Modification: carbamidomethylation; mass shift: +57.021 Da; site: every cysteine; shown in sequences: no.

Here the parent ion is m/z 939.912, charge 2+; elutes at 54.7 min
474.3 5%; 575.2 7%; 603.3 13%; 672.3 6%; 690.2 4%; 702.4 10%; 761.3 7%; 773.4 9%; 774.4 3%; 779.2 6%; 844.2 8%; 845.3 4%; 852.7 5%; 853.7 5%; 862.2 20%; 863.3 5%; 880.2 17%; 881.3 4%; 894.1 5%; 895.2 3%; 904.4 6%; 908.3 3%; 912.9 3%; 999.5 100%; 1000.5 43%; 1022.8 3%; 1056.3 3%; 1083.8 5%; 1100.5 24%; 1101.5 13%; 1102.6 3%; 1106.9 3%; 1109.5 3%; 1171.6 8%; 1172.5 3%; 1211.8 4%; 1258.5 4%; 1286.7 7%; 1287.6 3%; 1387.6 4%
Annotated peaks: y3 +WIR = 474.3, y4 +E = 603.3, y5 +V = 702.4, y6 +A = 773.4, y8 +PE = 999.5, y9 +T = 1100.5, y10 +A = 1171.6, y11 +D = 1286.7, y12 +T = 1387.6, b7 = 779.2, b8 +T = 880.2, b5-H2O = 575.2, b6-H2O = 690.2, b7-H2O = 761.3, b8-H2O = 862.2, b12-H2O = 1258.5, y6 M+1 = 774.4, b8-H2O M+1 = 863.3, b8 M+1 = 881.3, y8 M+1 = 1000.5, y9 M+1 = 1101.5, y10 M+1 = 1172.5, y11 M+1 = 1287.6
Proposed peptide: ECSDTDATPEAVEWIR
Probability: 99%
Monoisotopic mass: 1877.8102 Da | Matched intensity: 82% | Backbone bonds with an ion: 9 of 15 | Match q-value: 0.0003 | Protein match: Putative dynein heavy chain (TCDM_03950, V5BRY4) | Protein positions: 344-359 | Organism: Trypanosoma cruzi | Measured neutral mass: 1877.809 Da | Order taken from the database: E1-D4, P9-E10, W14-R16

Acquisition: The sample comes from Trypanosoma cruzi Dm28c. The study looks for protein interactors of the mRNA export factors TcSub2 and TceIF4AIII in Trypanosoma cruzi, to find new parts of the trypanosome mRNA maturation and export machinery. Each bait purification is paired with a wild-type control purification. Sample conditions: strain: Dm28c; treatment: pull-down bait TcSub2. The protease used was trypsin. Mass spectrometer used: LTQ Orbitrap XL ETD. Low-resolution MS/MS; allow 0.5 m/z on fragment masses.